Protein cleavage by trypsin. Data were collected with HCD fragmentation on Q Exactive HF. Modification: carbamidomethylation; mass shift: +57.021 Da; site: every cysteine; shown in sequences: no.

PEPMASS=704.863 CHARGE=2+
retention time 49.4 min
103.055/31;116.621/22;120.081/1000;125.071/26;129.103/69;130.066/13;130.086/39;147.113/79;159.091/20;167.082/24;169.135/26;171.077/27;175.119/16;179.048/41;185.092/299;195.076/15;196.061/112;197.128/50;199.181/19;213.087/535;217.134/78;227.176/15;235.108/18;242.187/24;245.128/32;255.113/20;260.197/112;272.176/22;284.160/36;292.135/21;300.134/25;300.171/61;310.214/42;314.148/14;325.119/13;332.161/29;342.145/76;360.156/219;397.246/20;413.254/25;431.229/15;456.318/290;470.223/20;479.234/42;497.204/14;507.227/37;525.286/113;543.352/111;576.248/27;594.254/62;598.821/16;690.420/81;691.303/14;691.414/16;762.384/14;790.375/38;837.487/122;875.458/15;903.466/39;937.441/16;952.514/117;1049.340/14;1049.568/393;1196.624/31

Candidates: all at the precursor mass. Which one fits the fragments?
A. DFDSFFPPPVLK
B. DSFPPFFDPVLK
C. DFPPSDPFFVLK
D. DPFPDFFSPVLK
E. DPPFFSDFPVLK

DPFPDFFSPVLK, labeled D.

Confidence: near certain
Fragment matches: 147.11: y1; 260.20: y2; 456.32: y4; 543.35: y5; 690.42: y6; 837.49: y7; 952.51: y8; 1049.57: y9; 525.29: y9²⁺; 598.82: y10²⁺; 213.09: b2; 360.16: b3; 129.10: y1-H2O; 130.09: y1-NH3; 242.19: y2-H2O; 195.08: b2-H2O; 342.15: b3-H2O; 185.09: a2; 332.16: a3; 169.14: int PV-CO; 197.13: int PV; 217.13: int PF-CO; 235.11: int FS; 245.13: int PF; 284.16: int SPV; 310.21: int PVL; 397.25: int SPVL; 431.23: int FSPV; 497.20: int DFFS; 507.23: int FPDF; 594.25: int PDFFS; 120.08: F immonium